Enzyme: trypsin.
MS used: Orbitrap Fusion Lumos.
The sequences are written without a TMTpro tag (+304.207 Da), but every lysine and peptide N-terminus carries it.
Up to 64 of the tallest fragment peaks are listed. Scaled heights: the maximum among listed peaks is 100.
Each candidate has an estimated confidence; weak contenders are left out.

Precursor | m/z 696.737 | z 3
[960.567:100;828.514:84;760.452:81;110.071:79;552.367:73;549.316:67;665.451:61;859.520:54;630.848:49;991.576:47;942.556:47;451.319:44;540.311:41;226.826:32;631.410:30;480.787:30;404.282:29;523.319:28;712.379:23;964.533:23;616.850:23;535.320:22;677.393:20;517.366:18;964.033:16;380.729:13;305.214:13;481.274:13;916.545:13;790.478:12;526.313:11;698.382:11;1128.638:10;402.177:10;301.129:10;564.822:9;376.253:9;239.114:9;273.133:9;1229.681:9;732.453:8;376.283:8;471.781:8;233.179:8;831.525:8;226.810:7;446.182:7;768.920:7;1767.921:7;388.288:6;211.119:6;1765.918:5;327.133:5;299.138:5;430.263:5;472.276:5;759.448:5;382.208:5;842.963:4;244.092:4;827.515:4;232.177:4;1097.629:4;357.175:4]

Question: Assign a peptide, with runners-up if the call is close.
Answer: VLNEVTHYYLTK (high)

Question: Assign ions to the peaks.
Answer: 960.567 b(6), 828.514 y(4), 760.452 b(4), 110.071 imm H, 552.367 y(2), 549.316 b(7) 2+, 665.451 y(3), 859.520 b(5), 630.848 b(8) 2+, 991.576 y(5), 942.556 b(6)-H2O, 451.319 y(1), 540.311 b(7)-H2O 2+, 631.410 b(3), 404.282 b(1), 712.379 b(9) 2+, 517.366 b(2), 305.214 tag ion, 1128.638 y(6), 402.177 int(THY), 301.129 int(HY), 564.822 y(6) 2+, 239.114 int(TH), 273.133 int(HY-CO), 1229.681 y(7), 732.453 a(4), 831.525 a(5), 768.920 b(10) 2+, 211.119 int(TH-CO), 327.133 int(YY), 299.138 int(YY-CO), 842.963 y(11) 2+, 244.092 int(NE), 1097.629 b(7), 357.175 int(LNE)